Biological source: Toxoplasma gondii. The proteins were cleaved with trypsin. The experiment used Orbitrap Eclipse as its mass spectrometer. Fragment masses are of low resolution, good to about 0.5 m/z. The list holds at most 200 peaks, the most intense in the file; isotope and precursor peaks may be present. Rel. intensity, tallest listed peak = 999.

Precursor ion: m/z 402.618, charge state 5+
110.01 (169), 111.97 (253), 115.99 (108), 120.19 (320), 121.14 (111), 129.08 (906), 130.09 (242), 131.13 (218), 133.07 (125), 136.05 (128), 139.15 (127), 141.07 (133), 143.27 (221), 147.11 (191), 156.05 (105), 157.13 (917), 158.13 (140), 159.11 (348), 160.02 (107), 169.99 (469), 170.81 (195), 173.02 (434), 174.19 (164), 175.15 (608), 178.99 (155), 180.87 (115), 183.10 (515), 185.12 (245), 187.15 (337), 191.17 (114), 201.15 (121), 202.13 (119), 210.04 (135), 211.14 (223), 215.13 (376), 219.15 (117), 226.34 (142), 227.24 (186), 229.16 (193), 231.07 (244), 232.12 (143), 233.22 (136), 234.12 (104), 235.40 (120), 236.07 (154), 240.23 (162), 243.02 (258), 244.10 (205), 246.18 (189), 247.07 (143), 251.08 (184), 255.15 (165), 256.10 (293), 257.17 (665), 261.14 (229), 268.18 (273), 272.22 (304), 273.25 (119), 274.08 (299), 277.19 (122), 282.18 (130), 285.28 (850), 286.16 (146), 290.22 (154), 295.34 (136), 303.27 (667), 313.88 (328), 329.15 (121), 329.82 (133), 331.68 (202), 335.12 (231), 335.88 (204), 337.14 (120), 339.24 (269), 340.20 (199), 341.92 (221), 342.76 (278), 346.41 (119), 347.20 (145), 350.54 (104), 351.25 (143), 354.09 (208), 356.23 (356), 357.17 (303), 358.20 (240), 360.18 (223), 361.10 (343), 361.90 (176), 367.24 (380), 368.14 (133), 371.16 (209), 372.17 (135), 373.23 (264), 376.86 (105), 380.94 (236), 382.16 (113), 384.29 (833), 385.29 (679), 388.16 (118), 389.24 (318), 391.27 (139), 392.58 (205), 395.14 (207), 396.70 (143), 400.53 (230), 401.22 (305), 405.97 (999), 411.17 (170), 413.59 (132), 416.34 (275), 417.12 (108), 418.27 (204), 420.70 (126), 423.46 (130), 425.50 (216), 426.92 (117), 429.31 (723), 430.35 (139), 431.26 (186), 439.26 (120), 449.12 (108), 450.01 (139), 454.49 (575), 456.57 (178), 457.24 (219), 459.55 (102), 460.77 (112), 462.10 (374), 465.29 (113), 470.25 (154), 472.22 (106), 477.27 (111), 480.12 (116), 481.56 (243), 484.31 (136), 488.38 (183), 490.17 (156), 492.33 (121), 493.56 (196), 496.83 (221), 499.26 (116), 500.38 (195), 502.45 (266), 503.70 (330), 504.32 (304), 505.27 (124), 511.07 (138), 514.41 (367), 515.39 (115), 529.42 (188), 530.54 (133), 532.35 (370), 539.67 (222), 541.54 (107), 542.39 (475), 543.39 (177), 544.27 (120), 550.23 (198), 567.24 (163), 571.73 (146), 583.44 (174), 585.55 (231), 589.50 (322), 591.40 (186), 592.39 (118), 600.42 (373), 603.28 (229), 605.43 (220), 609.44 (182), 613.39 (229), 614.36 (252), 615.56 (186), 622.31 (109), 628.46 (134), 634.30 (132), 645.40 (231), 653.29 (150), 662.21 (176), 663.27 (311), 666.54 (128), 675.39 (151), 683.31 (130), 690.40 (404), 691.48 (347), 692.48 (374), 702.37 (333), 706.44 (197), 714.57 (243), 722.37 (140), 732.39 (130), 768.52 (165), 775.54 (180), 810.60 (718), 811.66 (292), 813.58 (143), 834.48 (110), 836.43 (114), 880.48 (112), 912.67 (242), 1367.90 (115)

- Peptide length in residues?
  The peptide has 19 residues.

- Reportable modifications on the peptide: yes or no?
  Yes, the peptide has carbamidomethylation on C6.

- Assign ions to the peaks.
  * 175.15 = y1 +R
* 272.22 = y2 +P
* 600.42 = y5 +SLK
* 810.60 = y7 +PL
* 405.97 = y7(2+)
* 454.49 = y8(2+) +P
* 532.35 = y9(2+) +R
* 274.08 = b3 +SDA
* 157.13 = y1-18
* 429.31 = b9-18(2+)
* 246.18 = a3
* 811.66 = y7 isotope

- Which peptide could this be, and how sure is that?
  SDALGC(+57.02)SPSARPPLSLKPR
Confidence: 99%
Not ruled out: none

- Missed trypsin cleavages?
  No, none.